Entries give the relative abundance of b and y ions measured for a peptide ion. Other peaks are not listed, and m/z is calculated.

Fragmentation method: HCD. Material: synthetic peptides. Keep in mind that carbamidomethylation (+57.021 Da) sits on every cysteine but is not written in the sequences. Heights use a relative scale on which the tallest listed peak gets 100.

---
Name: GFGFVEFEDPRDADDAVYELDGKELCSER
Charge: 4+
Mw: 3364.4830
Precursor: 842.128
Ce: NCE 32
ms2:
  175.119: 14  # y1
  205.097: 38  # b2
  262.119: 36  # b3
  304.162: 8  # y2
  365.170: 2  # y9³⁺
  391.194: 4  # y3
  409.187: 9  # b4
  461.227: 3  # y7²⁺
  489.737: 22  # y8²⁺
  500.233: 3  # y12³⁺
  508.255: 5  # b5
  547.251: 7  # y9²⁺
  551.224: 9  # y4
  603.793: 12  # y10²⁺
  637.298: 3  # b6
  664.308: 11  # y5
  668.314: 7  # y11²⁺
  749.846: 12  # y12²⁺
  780.025: 100  # y20³⁺
  793.351: 21  # y6
  799.380: 3  # y13²⁺
  834.898: 5  # y14²⁺
  892.412: 4  # y15²⁺
  910.405: 14  # y23³⁺
  921.446: 6  # y7
  953.419: 29  # y24³⁺
  978.467: 24  # y8
  986.442: 27  # y25³⁺
  1035.464: 6  # y26³⁺
  1054.472: 20  # y27³⁺
  1093.494: 21  # y9
  1169.534: 14  # y20²⁺
  1206.578: 13  # y10
  1335.621: 7  # y11
  1498.684: 6  # y12

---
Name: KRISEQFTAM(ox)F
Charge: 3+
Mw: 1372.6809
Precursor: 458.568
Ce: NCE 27
ms2:
  166.086: 65  # y1
  307.685: 4  # b5²⁺
  313.122: 9  # y2
  371.714: 4  # b6²⁺
  398.287: 2  # b3
  445.248: 8  # b7²⁺
  495.772: 20  # b8²⁺
  531.291: 100  # b9²⁺
  604.808: 20  # b10²⁺
  614.362: 6  # b5
  742.421: 6  # b6
  889.489: 6  # b7
  990.537: 2  # b8
  1061.574: 6  # b9

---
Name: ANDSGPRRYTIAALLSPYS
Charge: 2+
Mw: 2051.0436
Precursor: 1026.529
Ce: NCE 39
ms2:
  186.087: 10  # b2
  269.113: 52  # y2
  301.114: 10  # b3
  366.166: 100  # y3
  453.198: 26  # y4
  559.771: 7  # b10²⁺
  616.313: 8  # b11²⁺
  651.831: 30  # b12²⁺
  687.350: 73  # b13²⁺
  698.322: 9  # b7
  743.892: 44  # b14²⁺
  800.434: 26  # b15²⁺
  804.449: 5  # y14²⁺
  821.440: 10  # y8
  832.960: 13  # y15²⁺
  843.950: 17  # b16²⁺
  876.476: 76  # y16²⁺
  892.476: 9  # b17²⁺
  974.008: 9  # b18²⁺
  1373.692: 5  # b13